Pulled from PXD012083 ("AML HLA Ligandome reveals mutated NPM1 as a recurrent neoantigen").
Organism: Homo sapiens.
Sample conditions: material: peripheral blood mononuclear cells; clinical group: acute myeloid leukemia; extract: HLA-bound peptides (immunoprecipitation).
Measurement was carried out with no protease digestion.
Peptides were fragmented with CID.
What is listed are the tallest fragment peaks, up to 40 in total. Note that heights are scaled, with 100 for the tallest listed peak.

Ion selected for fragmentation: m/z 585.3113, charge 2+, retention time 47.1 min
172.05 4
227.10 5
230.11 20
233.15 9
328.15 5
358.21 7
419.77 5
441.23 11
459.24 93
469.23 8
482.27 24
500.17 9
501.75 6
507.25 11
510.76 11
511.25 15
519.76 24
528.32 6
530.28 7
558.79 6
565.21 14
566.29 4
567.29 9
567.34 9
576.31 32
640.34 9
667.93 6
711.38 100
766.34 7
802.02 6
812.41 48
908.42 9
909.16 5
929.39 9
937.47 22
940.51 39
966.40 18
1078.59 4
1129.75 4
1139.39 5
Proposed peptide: TQKPQGAPETL 99%
Modified residues: none
Molecular formula: C50H84N14O18
Theoretical neutral mass: 1168.6088 Da
Matched intensity: 76%
Cleavages seen: 6 of 10
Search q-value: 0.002
From protein: Vascular endothelial zinc finger 1 (VEZF1, Q14119)
Fragment ions: 227.10: internal PE, 230.11: b2, 233.15: y2, 328.15: internal PET, 358.21: b3, 441.23: y4-H2O, 459.24: y4, 469.23: b9^2+, 482.27: internal QKPQ, 510.76: b10-H2O^2+, 511.25: b10-NH3^2+, 519.76: b10^2+, 530.28: y5, 566.29: b5-NH3, 576.31: precursor-H2O^2+, 640.34: b6, 711.38: b7, 812.41: y8, 937.47: b9, 940.51: y9